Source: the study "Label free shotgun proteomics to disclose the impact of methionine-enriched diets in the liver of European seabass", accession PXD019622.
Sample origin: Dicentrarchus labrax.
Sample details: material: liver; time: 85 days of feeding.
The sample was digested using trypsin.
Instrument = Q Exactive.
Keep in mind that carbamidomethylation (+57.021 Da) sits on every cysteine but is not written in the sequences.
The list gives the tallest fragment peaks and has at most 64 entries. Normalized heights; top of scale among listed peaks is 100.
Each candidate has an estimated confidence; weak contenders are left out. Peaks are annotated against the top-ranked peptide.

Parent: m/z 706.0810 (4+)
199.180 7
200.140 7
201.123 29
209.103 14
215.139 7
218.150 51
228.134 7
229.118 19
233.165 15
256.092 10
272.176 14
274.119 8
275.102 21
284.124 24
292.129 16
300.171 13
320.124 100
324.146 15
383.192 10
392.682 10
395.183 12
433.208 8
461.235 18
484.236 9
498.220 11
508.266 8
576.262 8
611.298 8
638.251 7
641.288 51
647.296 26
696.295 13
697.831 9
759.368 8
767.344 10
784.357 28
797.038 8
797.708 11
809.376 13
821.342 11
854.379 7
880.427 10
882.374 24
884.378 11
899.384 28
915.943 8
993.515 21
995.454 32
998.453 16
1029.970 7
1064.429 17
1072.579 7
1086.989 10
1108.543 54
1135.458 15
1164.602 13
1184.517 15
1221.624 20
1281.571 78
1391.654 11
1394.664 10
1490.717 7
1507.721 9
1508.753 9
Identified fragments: 218.150 = y2 +AK, 461.235 = y4 +NE, 576.262 = y5 +D, 647.296 = y6 +A, 784.357 = y7 +H, 392.682 = y7^2, 899.384 = y8 +D, 998.453 = y9 +V, 1184.517 = y11 +GE, 1281.571 = y12 +P, 641.288 = y12^2, 1394.664 = y13 +L, 697.831 = y13^2, 915.943 = y16^2 +HWI, 797.038 = y22^3, 320.124 = b3 +DGF, 433.208 = b4 +L, 200.140 = y2-18, 201.123 = y2-17, 1490.717 = y14-17, 292.129 = a3, 209.103 = internal AH, 229.118 = internal LD, 272.176 = internal WI-28, 284.124 = internal PGE, 300.171 = internal WI, 324.146 = internal HW, 383.192 = internal PGEV, 395.183 = internal AHW, 498.220 = internal PGEVD, 508.266 = internal AHWI
Best candidate: DGFLDGSEVAHWILPGEVDHADNEAK [firm, 99%]
Mods: none | Mass error: -1.5 ppm | Bond coverage: 13 of 25 | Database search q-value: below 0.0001 | From protein: EF-hand domain-containing protein (rcn3, A0A8C4DRV7) | Protein's organism: Dicentrarchus labrax | Neutral mass: 2820.295 Da